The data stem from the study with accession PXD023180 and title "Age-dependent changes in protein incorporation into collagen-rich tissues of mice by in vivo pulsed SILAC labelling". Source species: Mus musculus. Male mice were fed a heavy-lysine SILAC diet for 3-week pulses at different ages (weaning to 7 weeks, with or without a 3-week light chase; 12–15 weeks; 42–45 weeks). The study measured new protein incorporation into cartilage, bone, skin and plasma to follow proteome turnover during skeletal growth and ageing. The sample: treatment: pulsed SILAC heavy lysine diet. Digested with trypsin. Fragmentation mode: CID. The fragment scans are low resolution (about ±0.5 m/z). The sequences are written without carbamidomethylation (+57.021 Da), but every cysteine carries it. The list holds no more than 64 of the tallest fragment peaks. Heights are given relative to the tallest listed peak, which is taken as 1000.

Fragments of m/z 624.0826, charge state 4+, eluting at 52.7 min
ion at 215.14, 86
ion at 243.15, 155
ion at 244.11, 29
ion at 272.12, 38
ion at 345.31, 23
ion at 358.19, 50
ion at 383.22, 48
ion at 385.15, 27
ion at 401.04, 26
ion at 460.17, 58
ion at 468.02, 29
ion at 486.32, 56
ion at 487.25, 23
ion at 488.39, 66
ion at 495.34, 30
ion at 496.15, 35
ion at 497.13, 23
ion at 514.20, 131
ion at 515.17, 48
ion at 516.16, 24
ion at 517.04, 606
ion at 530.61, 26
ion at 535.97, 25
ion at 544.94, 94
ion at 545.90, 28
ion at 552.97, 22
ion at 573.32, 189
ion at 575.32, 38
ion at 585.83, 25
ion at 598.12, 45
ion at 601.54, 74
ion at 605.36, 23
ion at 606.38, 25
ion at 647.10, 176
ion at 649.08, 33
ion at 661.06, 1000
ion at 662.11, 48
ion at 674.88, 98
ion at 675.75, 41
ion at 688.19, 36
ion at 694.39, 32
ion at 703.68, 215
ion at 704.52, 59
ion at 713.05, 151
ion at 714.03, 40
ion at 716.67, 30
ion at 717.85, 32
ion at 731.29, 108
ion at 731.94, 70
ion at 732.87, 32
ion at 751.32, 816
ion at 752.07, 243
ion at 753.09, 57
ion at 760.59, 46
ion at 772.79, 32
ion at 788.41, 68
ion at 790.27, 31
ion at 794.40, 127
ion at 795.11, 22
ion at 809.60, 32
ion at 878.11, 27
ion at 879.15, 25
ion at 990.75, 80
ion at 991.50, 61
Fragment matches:
* 661.06 = y18(3+)
* 751.32 = y21(3+)
* 517.04 = y10(2+)
* 703.68 = y13(2+)
* 573.32 = y11(2+)
* 647.10 = y12(2+)
* 243.15 = b2
* 713.05 = y20(3+)
* 514.20 = b5
* 794.40 = y22(3+)
* 731.29 = b13(2+)
* 674.88 = b12(2+)
* 544.94 = b10(2+)
* 215.14 = a2
* 990.75 = y18(2+)
* 460.17 = y4
* 358.19 = b3
* 515.17 = b5 M+1
* 575.32 = y5
* 809.60 = y15(2+)
* 790.27 = y7
* 878.11 = y16(2+)
* 345.31 = y3
Rank 1: IEDGVPQHLVLFLGGKSQDDVAR
Estimated probability: 99%
Close rivals: none
PTMs: none; Share of listed intensity explained: 71%; Bonds covered: 14 of 22; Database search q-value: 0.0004; Protein match: Collagen alpha-3(VI) chain (Col6a3, E9PWQ3); Location: 1533-1555; Neutral mass: 2492.301 Da